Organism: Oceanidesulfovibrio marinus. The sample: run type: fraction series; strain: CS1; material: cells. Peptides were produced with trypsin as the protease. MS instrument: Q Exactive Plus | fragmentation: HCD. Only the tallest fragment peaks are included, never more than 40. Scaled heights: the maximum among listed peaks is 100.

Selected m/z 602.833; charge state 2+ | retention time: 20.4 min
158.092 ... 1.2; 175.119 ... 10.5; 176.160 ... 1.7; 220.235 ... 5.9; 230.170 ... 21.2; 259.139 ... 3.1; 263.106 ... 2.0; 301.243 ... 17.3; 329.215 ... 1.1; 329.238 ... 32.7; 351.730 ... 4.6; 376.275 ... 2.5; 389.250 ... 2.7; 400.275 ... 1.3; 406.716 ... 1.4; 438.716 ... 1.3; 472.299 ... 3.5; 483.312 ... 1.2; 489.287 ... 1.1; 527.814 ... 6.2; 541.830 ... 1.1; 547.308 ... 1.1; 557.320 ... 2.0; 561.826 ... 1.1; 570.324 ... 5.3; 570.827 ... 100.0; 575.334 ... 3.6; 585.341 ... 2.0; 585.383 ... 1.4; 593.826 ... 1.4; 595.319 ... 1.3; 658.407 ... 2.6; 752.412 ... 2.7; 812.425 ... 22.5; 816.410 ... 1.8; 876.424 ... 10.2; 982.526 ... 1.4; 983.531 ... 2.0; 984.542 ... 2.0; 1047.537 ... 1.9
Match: [+229.1629]-VPGGM[+15.9949]ELTR
Reliability: 98%
Intensity explained: 80%; Observed mass: 1203.651 Da
Peak annotations:
158.092 ... 1.2 (y1-NH3); 175.119 ... 10.5 (y1); 176.160 ... 1.7 (?); 220.235 ... 5.9 (?); 230.170 ... 21.2 (intact tag); 259.139 ... 3.1 (y2-NH3); 263.106 ... 2.0 (?); 301.243 ... 17.3 (a1); 329.215 ... 1.1 (?); 329.238 ... 32.7 (b1); 351.730 ... 4.6 (?); 376.275 ... 2.5 (?); 389.250 ... 2.7 (y3); 400.275 ... 1.3 (?); 406.716 ... 1.4 (y8-CH4SO 2+); 438.716 ... 1.3 (y8 2+); 472.299 ... 3.5 (?); 483.312 ... 1.2 (b3); 489.287 ... 1.1 (?); 527.814 ... 6.2 (?); 541.830 ... 1.1 (?); 547.308 ... 1.1 (?); 557.320 ... 2.0 (?); 561.826 ... 1.1 (?); 570.324 ... 5.3 (?); 570.827 ... 100.0 (p-CH4SO 2+); 575.334 ... 3.6 (?); 585.341 ... 2.0 (?); 585.383 ... 1.4 (?); 593.826 ... 1.4 (p-H2O 2+); 595.319 ... 1.3 (?); 658.407 ... 2.6 (?); 752.412 ... 2.7 (b6-CH4SO); 812.425 ... 22.5 (y8-CH4SO); 816.410 ... 1.8 (b6); 876.424 ... 10.2 (y8); 982.526 ... 1.4 (?); 983.531 ... 2.0 (?); 984.542 ... 2.0 (?); 1047.537 ... 1.9 (?)